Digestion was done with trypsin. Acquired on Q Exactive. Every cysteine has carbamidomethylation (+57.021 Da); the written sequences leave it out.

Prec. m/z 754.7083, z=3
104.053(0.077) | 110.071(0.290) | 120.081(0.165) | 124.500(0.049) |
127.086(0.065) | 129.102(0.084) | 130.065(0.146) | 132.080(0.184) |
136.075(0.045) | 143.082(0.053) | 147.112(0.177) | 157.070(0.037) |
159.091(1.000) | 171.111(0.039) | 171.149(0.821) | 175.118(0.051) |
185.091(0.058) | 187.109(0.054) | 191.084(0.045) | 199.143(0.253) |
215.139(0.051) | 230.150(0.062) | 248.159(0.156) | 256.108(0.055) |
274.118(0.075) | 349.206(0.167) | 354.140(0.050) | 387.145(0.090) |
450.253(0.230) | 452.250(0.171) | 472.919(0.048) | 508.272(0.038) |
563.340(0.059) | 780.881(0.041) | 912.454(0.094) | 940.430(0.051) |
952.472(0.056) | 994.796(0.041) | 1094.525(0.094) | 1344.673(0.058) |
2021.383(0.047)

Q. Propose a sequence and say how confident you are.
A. VVWSMVSEHLEECIITTTK, secure

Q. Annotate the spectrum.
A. imm. M at 104.053 | imm. H at 110.071 | y1-H2O at 129.102 | y1 at 147.112 | imm. W at 159.091 | a2 at 171.149 | internal VS at 187.109 | b2 at 199.143 | internal IT at 215.139 | y2-H2O at 230.150 | y2 at 248.159 | internal WS-H2O at 256.108 | internal WS at 274.118 | y3 at 349.206 | internal SEH at 354.140 | y4 at 450.253 | y5 at 563.340 | y13^2+ at 780.881 | y9 at 1094.525 | y11 at 1344.673

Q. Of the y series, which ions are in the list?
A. y1, y2, y3, y4, y5, y9, y11 and y13.

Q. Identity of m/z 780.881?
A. m/z 780.881 is labelled y13^2+, which refers to the last 13 residues (SEHLEECIITTTK), charge 2+.

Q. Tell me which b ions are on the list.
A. b2.

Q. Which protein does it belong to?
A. Titin (TTN, Q8WZ42), residues 27938 to 27956.